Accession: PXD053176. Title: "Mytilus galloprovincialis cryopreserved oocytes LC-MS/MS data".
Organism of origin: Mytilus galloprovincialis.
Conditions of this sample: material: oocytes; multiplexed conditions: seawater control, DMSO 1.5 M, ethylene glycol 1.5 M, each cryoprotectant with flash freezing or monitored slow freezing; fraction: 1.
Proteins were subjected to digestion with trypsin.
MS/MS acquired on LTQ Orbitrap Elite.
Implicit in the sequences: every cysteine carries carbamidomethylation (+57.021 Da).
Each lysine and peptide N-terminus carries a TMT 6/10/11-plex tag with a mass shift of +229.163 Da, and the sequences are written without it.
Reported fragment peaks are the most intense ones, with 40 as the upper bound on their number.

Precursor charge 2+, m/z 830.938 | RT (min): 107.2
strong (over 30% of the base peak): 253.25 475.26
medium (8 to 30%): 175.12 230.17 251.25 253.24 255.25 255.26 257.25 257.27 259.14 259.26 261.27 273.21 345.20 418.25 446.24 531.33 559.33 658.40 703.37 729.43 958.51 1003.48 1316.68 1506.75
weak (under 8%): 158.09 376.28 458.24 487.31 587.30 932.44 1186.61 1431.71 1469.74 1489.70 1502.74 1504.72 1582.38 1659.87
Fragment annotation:
175.12  y1
475.26  y4
703.37  y6
932.44  y8
1003.48  y9
1316.68  y12
345.20  b1
446.24  b2
559.33  b3
658.40  b4
729.43  b5
958.51  b7
1186.61  b9
158.09  y1-NH3
259.14  y2-NH3
458.24  y4-NH3
1469.74  b12-NH3
418.25  a2
531.33  a3
230.17  tag ion
Proposed peptide: DTLVANDLDQATR, probability 0.99
Elemental formula: C66[13C]4H118N19[15N]O26 | Monoisotopic mass: 1659.8631 Da | Explained intensity: 47% | Bonds covered: 8 of 12 | Organism: Mytilus galloprovincialis | Neutral mass: 1659.861 Da | Stretches of unproven order: N6-D7, L8-D9, Q10-T12